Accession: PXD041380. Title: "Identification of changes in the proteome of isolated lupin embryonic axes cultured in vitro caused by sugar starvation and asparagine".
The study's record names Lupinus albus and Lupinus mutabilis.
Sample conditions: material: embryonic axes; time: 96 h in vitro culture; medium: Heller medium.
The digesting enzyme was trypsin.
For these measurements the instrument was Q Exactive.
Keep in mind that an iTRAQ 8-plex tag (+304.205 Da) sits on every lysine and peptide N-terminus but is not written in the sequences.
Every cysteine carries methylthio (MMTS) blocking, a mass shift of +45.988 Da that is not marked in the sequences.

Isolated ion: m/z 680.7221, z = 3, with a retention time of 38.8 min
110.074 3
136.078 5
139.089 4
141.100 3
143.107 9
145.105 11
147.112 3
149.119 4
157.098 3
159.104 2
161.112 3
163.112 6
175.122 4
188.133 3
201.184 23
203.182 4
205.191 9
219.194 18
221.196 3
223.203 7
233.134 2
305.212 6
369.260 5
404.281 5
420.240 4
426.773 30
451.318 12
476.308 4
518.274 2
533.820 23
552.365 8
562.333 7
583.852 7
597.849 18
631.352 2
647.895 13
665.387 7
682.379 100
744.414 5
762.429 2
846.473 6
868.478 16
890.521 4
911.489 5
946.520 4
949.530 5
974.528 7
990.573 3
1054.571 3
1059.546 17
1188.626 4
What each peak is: y1 +K 451.318, y2 +T 552.365, y4 +YM 846.473, y6 +GA 974.528, y8 +VD 1188.626, b1++ +K 369.260, b2++ +D 426.773, b3++ +V 476.308, b4++ +D 533.820, b5++ +G 562.333, b6++ +A 597.849, imm. Y 136.078, intact tag 305.212
Top hit: KDVDGAYMTK
Confidence: secure, 99%
Chemical formula: C69[13C]21H150N21[15N]3O26S
Monoisotopic mass: 2039.1489 Da
Precursor mass error: -2.2 ppm
Explained intensity: 29%
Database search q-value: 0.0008
Neutral mass: 2039.144 Da
Order taken from the database: Y7-M8